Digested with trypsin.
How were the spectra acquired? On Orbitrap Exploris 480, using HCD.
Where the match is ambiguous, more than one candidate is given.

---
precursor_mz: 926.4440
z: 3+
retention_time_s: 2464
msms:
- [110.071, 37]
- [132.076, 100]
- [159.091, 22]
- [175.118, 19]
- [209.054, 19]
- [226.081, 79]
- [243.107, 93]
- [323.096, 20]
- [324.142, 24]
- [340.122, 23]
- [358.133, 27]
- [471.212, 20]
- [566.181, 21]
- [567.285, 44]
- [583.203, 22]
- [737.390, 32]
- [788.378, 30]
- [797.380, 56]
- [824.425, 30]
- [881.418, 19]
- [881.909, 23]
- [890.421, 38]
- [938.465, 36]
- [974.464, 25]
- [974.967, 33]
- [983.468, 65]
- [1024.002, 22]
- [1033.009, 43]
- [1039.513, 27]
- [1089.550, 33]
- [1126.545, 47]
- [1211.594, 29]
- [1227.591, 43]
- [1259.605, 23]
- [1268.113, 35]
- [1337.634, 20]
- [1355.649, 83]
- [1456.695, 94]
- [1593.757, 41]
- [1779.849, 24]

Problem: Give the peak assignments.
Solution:
110.071 → H immonium
159.091 → W immonium
175.118 → y1+
226.081 → b2-NH3+
243.107 → b2+
324.142 → internal WH
340.122 → b3-NH3+
358.133 → internal NNE
567.285 → y5+
583.203 → b5-NH3+
737.390 → y7+
788.378 → y16-H2O++
797.380 → y16++
824.425 → y8+
881.909 → y17-NH3++
890.421 → y17++
938.465 → y9+
974.464 → y19-H2O++
974.967 → y19-NH3++
983.468 → y19++
1024.002 → y20-H2O++
1033.009 → y20++
1039.513 → y10+
1089.550 → y21++
1126.545 → y11+
1227.591 → y12+
1259.605 → y24-NH3++
1268.113 → y24++
1337.634 → y14-H2O+
1355.649 → y14+
1456.695 → y15+
1593.757 → y16+
1779.849 → y17+

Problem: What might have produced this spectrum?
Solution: NQNNELVSVWHTGATSTNSGISSAFR
Confidence in the match: 0.99
Close rivals: none found